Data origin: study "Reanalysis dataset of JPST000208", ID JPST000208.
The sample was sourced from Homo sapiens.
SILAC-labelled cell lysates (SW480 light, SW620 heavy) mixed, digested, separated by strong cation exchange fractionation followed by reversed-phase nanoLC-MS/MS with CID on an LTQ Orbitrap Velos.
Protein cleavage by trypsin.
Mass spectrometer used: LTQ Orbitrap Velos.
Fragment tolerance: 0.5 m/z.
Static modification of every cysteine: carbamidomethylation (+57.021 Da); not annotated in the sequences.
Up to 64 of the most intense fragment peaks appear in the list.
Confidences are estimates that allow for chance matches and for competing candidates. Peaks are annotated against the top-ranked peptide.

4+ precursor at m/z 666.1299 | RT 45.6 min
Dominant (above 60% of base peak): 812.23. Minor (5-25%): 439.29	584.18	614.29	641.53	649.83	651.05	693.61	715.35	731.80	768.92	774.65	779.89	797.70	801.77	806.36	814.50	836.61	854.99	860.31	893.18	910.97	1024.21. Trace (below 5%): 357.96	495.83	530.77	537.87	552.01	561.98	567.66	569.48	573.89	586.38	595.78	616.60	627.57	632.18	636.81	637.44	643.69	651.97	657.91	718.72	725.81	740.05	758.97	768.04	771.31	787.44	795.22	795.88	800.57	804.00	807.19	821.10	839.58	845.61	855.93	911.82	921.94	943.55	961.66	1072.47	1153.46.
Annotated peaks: 614.29 y5+ | 715.35 y6+ | 814.50 y7+ | 943.55 y8+ | 1072.47 y9+ | 779.89 y13++ | 836.61 y14++ | 893.18 y15++ | 961.66 y16++ | 693.61 y18+++ | 774.65 y20+++ | 812.23 y21+++ | 584.18 b5+ | 649.83 b17+++ | 641.53 y16+++ or b6+ | 731.80 b13++ or y19+++
Best candidate: VKLQDGVHIIKETKEEVTPEQLK, 0.99
Modified residues: none
Formula: C118H201N31O38
Calculated mass: 2660.4749 Da
Precursor mass error: +5.9 ppm
Intensity explained: 55%
Backbone bonds with an ion: 12 of 22
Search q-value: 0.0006
Source protein: Probable U3 small nucleolar RNA-associated protein 11 (UTP11, Q9Y3A2)
Protein's organism: Homo sapiens
Observed mass: 2660.490 Da